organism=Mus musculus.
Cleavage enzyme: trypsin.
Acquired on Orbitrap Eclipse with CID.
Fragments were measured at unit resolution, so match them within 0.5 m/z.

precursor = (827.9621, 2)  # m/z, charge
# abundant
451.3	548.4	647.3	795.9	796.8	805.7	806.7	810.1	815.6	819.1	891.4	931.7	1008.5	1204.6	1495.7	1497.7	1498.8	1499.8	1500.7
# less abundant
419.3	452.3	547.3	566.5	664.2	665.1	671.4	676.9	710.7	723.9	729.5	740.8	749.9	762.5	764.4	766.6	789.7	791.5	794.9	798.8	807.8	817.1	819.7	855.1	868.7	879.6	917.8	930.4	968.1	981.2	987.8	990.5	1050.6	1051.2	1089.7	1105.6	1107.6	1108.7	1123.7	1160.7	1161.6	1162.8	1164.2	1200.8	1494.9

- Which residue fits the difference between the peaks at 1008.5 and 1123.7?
  The distance between the peaks is 115.2, which fits the residue mass of aspartate (D), 115.0.

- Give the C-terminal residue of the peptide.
  Lysine, written K.

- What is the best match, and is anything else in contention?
  [+304.2071]-NLDEDVVDK[+304.2071], 99%

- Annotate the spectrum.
  419.3: b1, 451.3: y1, 452.3: y1 isotope, 647.3: b3, 764.4: y4, 819.1: parent-H2O^2, 879.6: y5, 891.4: b5, 990.5: b6, 1008.5: y6, 1123.7: y7, 1204.6: b8

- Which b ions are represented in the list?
  b1, b3, b5, b6 and b8.

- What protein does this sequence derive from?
  Sulfotransferase 1C2 (Sult1c2, Q9D939), residues 215 to 223.

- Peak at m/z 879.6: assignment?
  The ion y5 accounts for m/z 879.6: the last 5 residues (DVVDK), charge 1+.